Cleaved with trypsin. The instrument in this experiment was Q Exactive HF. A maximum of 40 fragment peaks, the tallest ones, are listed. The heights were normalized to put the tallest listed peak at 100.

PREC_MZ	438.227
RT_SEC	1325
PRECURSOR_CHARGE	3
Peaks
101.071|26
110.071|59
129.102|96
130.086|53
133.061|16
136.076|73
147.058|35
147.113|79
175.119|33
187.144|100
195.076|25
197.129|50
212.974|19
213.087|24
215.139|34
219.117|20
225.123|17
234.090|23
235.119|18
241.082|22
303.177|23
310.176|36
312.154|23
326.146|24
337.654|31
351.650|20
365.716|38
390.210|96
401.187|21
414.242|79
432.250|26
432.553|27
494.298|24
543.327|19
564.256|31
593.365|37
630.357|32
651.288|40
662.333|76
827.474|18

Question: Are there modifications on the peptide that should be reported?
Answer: No, none to report.

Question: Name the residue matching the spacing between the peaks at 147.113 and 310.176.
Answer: Measured gap 163.063 versus residue mass 163.063: a match to tyrosine (Y).

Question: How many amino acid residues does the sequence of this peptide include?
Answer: It contains 11 residues.

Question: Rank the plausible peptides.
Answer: QENNPHVALYK (firm)

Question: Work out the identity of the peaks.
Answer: y1 at 147.113, y2 at 310.176, y4 at 494.298, y5 at 593.365, y6^2+ at 365.716, y7 at 827.474, y7^2+ at 414.242, y1-H2O at 129.102, y1-NH3 at 130.086, b2-NH3 at 241.082, b6-H2O^2+ at 351.650, b7-H2O^2+ at 401.187, a1 at 101.071, prec-NH3^3+ at 432.553, int NNP at 326.146, imm. H at 110.071, imm. Y at 136.076

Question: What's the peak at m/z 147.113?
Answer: The m/z 147.113 peak is y1, meaning the last residue (K), charge 1+.